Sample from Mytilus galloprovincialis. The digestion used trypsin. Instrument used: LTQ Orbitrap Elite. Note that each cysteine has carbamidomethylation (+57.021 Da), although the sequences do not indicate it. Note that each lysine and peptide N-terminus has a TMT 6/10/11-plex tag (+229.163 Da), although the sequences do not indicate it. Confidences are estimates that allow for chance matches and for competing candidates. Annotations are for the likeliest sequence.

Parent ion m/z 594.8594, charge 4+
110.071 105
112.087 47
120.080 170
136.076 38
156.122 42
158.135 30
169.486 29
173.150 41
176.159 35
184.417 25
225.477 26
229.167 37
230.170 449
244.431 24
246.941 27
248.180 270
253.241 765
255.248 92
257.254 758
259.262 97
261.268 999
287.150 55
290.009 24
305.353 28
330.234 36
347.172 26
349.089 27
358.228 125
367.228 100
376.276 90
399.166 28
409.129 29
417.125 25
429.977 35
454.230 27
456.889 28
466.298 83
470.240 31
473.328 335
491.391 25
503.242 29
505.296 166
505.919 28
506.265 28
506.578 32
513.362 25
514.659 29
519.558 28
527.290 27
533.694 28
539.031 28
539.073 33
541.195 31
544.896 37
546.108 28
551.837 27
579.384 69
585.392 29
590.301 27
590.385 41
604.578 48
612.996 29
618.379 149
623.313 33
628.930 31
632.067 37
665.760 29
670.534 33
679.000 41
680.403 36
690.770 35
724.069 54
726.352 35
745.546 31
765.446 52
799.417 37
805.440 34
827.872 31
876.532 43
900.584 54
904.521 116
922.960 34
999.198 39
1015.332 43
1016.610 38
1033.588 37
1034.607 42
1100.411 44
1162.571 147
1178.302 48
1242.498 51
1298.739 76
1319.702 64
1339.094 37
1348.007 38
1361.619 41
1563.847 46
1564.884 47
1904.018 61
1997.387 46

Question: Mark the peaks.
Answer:
y1+ +K: 376.28
y2+ +P: 473.33
b1+ +Q: 358.23
b2+ +F: 505.30
b3+ +L: 618.38
b4+ +F: 765.45
b8+: 1319.70
b5-NH3+: 904.52
a1+: 330.23
a3+: 590.39
imm(R-NH3): 112.09
imm(F): 120.08
intact tag: 230.17

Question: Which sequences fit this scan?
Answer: QFLFRPWDVQKPK
Match probability: 99%
Close rivals: none close

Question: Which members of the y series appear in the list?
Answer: y1 and y2.

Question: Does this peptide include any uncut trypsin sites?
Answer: Zero.